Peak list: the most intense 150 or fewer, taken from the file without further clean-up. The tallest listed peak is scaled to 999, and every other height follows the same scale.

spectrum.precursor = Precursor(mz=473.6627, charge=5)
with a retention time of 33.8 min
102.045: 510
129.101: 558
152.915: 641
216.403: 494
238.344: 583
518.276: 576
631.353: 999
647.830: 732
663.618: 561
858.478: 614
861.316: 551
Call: VTEKVDKIYDTTLNIIHYAK
Posterior probability: 60%
Other candidates: other [40%]
Peaks accounted for: 518.28 y4; 631.35 y5; 858.48 y7; 129.10 y1-H2O

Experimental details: Material from Eubacterium maltosivorans was analysed. Proteins were cut into peptides with trypsin. Spectra were acquired by HCD fragmentation; the instrument was Orbitrap Exploris 480.